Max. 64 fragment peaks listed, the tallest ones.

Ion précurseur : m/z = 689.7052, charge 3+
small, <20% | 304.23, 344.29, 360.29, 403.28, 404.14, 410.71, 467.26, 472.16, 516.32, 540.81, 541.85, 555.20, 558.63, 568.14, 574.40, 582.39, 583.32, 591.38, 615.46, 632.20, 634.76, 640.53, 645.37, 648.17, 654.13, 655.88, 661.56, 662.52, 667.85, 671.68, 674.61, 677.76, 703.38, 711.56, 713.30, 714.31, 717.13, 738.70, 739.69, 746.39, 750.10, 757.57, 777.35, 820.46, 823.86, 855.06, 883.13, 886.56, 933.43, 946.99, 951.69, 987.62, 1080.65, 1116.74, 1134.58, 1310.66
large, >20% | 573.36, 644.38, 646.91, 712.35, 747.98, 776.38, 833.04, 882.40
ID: (+229.16)-M(+15.99)SLDQLFTELAGIVER
Assignment confidence: 99%
Modifications: a TMT 6/10/11-plex tag on the N-terminus and oxidation on M1 | Formula: C88[13C]4H152N21[15N]O29S | Matched intensity: 89% | Protein's organism: Paratrimastix pyriformis | Neutral mass: 2066.094 Da | Residues the ladder does not order: M1-Q5, E15-R16
Peak identities: y2 304.23, y3 403.28, y3 iso1 404.14, b6^2 467.26, y4 516.32, b7^2 540.81, y10^2 568.14, y5 573.36, y5 iso1 574.40, b8-H2O^2 582.39, b8^2 591.38, y11-H2O^2 615.46, y6 644.38, y6 iso1 645.37, b9-H2O^2 646.91, b9^2 655.88, b10-H2O^2 703.38, b10^2 712.35, b11^2 747.98, y7 757.57, b12^2 776.38, b5 820.46, b13^2 833.04, b14^2 882.40, y8 886.56, b6 933.43, y9 987.62, b7 1080.65, y10 1134.58, b9 1310.66

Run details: Sample species: Paratrimastix pyriformis. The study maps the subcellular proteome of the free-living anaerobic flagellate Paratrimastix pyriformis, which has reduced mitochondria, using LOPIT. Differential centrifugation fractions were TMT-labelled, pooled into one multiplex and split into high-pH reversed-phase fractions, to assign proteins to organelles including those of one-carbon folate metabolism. Recorded for this sample: material: cells; tmt channels: differential centrifugation subcellular fractions (LOPIT). The digesting enzyme was trypsin. For these measurements the instrument was Orbitrap Fusion and fragmentation was done by CID. MS2 resolution: low (0.5 m/z tolerance).